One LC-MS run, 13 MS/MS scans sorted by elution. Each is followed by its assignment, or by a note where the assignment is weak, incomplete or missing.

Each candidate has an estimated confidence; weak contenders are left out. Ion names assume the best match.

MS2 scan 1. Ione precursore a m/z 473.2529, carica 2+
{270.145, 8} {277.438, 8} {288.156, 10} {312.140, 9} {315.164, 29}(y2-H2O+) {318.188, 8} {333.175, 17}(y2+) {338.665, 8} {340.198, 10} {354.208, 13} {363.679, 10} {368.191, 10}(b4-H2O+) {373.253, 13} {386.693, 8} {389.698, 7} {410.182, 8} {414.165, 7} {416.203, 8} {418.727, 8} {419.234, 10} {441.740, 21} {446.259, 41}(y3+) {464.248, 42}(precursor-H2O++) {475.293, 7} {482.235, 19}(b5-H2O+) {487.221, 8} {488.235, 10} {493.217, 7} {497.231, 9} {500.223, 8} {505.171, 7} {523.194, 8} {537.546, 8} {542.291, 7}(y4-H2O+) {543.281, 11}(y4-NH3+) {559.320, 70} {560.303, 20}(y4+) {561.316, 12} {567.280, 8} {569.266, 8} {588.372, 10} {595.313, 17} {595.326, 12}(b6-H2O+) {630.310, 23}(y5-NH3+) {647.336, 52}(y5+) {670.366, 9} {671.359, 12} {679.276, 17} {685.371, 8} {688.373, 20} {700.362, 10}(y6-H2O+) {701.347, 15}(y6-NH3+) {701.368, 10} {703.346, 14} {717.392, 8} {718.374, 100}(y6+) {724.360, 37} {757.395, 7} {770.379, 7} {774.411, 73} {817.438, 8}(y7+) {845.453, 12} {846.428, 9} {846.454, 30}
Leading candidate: QVASNLE(cam)K (70%); else other (30%)

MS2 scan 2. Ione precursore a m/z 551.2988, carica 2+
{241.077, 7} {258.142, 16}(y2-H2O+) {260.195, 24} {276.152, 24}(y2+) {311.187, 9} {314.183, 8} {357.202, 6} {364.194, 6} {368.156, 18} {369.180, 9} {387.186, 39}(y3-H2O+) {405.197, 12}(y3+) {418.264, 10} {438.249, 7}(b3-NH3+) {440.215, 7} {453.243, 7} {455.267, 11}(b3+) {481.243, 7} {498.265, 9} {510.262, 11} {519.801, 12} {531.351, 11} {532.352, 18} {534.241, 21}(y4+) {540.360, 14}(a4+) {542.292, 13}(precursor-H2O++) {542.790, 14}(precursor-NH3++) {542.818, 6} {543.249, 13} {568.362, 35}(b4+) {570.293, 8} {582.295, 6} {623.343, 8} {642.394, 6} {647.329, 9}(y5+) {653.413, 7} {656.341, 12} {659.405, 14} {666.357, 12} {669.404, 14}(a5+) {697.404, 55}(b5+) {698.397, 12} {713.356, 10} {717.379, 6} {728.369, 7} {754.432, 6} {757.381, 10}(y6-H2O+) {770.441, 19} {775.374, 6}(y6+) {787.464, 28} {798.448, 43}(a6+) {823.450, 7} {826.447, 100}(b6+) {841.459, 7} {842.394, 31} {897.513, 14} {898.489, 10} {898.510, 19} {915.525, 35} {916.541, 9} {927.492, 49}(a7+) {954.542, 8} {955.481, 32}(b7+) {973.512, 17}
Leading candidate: (cam)-IRQLEEEK (70%); else other (30%)

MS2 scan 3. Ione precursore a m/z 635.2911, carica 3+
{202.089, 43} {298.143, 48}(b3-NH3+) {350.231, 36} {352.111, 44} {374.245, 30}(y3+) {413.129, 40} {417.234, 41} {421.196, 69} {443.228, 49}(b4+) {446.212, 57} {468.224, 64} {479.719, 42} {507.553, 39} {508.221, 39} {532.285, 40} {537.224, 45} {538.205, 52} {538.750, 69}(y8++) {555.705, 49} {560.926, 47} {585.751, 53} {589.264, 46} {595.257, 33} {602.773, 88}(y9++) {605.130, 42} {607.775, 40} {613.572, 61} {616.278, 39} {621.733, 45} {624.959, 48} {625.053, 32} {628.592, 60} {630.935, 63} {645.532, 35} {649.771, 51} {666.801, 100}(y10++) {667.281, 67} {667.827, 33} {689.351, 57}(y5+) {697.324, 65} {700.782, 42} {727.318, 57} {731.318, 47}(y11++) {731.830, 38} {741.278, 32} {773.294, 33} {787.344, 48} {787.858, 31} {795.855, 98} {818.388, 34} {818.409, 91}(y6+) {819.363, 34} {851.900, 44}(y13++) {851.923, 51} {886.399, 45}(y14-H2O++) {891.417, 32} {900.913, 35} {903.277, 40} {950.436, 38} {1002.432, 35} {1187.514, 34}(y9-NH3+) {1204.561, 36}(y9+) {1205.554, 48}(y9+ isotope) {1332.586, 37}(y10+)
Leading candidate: NSLQEQQEEEE(cam)EARK (35%); else NSLQEQQEEEEE(cam)ARK (35%); else other (30%)
These differ only in where the modification sits.

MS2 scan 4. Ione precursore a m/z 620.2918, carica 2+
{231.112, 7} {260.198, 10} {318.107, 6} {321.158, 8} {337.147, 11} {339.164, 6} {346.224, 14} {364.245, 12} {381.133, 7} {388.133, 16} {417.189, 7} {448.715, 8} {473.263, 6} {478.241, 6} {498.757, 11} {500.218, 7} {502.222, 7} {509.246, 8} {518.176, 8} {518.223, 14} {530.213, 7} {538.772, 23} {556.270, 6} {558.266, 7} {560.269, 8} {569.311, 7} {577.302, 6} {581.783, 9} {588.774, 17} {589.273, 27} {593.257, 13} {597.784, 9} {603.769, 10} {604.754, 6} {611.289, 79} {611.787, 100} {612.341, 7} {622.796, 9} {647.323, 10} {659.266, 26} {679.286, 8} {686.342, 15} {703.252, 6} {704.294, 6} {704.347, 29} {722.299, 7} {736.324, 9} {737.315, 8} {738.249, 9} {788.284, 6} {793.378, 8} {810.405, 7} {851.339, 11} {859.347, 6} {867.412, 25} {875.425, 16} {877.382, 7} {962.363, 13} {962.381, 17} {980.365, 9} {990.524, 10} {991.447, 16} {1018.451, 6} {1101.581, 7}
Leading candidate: unassigned

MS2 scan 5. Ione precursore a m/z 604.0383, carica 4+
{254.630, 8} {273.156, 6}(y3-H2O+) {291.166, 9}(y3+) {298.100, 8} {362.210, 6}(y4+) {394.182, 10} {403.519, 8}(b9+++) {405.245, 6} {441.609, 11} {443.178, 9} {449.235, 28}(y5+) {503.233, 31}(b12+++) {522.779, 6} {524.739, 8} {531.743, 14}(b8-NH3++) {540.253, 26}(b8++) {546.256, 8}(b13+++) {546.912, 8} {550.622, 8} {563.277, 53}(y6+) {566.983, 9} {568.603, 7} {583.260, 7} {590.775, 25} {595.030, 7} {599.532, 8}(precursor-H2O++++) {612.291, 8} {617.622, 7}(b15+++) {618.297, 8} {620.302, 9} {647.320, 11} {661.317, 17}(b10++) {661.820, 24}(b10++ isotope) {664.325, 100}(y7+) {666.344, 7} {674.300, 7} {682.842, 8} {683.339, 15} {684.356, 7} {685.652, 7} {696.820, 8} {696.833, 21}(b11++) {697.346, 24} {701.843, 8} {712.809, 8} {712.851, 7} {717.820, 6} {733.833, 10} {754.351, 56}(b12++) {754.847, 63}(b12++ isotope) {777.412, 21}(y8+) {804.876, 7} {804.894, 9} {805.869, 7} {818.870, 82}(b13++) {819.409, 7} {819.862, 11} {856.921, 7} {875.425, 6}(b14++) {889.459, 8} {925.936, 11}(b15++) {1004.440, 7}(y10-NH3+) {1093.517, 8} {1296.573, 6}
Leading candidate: RH(cam)AEQERDELADEITNSASGK (25%); else (cam)-RHAEQERDELADEITNSASGK (10%); else RHAEQE(cam)RDELADEITNSASGK (10%); else RHAE(cam)QERDELADEITNSASGK (10%); else other (45%)
These differ only in where the modification sits.

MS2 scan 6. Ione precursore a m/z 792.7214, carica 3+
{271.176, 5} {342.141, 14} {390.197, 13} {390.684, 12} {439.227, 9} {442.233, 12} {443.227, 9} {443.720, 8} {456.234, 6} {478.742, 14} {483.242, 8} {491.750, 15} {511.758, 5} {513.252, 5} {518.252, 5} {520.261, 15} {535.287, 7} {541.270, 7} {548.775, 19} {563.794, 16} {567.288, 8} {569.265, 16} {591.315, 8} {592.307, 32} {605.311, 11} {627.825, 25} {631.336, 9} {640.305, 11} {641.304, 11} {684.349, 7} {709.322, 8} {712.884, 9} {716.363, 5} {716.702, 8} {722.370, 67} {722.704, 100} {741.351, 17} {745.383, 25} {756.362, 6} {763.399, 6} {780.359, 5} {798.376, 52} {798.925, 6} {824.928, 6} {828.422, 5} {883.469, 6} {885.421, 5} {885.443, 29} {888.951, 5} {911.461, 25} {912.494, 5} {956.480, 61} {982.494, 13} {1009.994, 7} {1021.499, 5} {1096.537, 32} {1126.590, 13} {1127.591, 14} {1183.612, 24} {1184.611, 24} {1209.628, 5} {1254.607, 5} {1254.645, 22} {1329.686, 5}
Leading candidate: no reliable match

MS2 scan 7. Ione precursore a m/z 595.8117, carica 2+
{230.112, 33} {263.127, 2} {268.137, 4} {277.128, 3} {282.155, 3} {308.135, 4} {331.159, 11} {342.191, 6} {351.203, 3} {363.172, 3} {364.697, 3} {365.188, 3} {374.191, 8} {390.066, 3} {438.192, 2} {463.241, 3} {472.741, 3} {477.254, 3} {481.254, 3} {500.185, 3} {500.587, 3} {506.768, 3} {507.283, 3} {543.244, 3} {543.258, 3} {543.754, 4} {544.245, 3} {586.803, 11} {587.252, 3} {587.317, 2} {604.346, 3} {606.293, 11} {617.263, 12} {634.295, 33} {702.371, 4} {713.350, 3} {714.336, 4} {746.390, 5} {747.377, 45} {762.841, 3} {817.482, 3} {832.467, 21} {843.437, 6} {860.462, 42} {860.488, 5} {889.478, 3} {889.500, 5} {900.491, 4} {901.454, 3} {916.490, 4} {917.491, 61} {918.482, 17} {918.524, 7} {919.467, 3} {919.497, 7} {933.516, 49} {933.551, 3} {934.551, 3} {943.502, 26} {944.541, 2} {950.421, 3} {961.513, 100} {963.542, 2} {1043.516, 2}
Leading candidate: unassigned

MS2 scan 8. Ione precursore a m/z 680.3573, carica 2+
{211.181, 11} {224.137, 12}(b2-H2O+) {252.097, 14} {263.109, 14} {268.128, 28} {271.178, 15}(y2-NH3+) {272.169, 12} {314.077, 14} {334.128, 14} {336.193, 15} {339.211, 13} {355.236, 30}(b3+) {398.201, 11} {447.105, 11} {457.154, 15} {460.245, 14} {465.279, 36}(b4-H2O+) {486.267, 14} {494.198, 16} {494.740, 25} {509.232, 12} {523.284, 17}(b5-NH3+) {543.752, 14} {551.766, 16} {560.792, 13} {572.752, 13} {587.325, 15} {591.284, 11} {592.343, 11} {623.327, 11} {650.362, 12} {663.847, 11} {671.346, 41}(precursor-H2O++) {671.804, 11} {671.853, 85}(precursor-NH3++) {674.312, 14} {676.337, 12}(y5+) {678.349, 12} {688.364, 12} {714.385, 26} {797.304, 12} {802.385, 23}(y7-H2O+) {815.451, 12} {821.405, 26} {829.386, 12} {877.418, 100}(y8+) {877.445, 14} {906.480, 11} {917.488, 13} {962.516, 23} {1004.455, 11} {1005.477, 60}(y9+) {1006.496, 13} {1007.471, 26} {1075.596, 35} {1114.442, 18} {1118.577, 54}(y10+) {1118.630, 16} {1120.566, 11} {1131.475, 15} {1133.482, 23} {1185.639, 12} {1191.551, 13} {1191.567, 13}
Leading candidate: QLLQGGSEQMLR (70%); else other (30%)

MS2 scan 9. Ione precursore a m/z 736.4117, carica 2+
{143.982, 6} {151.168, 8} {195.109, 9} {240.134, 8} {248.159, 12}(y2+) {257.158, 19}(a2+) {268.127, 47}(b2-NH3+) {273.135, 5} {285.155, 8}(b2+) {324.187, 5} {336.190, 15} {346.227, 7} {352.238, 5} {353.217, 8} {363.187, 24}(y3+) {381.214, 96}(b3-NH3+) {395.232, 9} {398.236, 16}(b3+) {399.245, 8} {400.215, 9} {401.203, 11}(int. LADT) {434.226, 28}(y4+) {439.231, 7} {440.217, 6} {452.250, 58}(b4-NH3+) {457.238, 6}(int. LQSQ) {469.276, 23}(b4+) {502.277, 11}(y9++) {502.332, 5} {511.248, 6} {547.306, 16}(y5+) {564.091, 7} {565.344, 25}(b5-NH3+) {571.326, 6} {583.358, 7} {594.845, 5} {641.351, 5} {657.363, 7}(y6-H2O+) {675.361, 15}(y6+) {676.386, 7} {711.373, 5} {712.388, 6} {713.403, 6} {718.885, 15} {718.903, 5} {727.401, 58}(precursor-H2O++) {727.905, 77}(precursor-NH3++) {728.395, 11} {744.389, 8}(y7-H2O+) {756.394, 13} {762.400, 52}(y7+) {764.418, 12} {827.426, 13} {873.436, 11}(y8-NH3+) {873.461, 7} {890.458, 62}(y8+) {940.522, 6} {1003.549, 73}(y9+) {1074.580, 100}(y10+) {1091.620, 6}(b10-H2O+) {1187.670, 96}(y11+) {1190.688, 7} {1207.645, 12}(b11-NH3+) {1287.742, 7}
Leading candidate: (cam)-QVLALQSQLADTK (30%); else other (70%)

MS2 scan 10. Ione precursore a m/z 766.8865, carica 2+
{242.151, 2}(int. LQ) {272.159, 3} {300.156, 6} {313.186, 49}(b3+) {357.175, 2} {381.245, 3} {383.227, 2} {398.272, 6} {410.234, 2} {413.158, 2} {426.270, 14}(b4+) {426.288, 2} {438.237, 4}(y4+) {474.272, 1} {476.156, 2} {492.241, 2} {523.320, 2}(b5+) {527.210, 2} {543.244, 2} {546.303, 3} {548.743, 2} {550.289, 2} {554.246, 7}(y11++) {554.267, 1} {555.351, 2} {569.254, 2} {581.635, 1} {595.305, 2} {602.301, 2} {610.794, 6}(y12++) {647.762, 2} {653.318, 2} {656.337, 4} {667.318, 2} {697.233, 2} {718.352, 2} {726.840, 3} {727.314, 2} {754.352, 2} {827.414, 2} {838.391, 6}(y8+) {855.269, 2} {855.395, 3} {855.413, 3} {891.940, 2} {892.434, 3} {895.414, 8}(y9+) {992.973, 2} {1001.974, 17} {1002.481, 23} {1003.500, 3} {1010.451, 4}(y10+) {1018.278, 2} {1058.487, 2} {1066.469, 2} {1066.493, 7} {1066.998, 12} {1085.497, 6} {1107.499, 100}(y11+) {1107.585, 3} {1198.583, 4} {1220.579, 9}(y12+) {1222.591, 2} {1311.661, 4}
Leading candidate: ALQIPDGPTSDSGFK (90%)
Explained intensity: 54%

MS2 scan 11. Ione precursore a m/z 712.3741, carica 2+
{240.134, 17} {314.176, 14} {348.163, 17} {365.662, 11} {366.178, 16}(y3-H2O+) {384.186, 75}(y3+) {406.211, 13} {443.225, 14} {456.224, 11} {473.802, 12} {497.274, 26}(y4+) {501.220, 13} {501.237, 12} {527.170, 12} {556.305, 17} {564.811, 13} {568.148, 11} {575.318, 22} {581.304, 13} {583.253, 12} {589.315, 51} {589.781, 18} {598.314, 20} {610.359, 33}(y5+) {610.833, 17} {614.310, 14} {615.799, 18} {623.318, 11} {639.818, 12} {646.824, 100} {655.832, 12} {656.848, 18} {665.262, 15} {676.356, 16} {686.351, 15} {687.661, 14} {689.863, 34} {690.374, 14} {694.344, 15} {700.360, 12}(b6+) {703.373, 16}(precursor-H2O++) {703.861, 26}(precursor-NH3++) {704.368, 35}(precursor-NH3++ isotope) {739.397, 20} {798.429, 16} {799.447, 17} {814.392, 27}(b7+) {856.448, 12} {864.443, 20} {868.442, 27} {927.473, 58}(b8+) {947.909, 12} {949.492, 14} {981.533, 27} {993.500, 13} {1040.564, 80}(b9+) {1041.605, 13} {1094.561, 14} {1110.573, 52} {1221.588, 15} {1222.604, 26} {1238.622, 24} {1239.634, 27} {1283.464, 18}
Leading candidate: RTHAAYNLLFFA (30%); else other (70%)

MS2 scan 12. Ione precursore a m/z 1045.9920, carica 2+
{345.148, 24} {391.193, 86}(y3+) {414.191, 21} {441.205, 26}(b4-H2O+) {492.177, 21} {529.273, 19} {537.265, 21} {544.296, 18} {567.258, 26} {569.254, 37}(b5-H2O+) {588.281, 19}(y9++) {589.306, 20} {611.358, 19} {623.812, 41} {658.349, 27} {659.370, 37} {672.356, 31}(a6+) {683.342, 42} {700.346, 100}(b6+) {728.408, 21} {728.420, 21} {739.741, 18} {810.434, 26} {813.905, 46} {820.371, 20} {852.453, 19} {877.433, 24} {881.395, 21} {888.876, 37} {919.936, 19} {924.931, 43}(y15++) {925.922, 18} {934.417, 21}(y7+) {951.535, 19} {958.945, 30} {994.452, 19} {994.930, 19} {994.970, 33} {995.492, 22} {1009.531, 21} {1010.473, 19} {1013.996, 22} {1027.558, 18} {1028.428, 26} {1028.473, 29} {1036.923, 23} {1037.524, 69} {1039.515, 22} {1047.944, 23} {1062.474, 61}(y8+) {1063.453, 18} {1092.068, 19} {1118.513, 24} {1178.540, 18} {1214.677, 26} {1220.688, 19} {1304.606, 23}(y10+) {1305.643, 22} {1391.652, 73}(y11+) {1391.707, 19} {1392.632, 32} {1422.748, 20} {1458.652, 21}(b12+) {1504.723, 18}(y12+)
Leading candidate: ELESQISELQE(cam)DLESER (30%); else ELESQISELQEDLE(cam)SER (25%); else ELESQISELQED(cam)LESER (20%); else other (25%)
These differ only in where the modification sits.

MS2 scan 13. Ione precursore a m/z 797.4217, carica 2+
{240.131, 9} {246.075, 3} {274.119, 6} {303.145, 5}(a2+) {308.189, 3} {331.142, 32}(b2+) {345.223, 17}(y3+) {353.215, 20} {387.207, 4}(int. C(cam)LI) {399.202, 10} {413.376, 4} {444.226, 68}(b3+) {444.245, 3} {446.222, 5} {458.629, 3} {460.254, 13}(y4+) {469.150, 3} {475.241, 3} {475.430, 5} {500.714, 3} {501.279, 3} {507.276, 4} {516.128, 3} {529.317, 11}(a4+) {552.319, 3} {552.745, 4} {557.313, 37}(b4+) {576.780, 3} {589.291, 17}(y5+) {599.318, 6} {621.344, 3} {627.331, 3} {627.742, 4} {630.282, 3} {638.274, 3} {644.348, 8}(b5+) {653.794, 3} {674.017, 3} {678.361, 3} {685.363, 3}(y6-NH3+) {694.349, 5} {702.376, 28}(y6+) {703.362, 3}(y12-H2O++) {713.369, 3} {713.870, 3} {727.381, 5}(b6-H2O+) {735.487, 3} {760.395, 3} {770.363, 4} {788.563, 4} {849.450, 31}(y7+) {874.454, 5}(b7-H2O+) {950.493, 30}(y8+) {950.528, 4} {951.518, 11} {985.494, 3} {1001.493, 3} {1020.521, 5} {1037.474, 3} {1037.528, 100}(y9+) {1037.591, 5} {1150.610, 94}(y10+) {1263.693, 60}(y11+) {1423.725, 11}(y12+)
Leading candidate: (cam)-LC(cam)LISTFLEDGIR (90%)
Explained intensity: 75%

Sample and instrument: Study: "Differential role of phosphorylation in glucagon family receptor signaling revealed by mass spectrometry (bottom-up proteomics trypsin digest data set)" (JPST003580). The sample comes from Homo sapiens. Sample details: strain: FreeStyle 293-F; material: cells; treatment: glucagon (1-29); dose: 1 µM; time: 10 min. Digested with trypsin.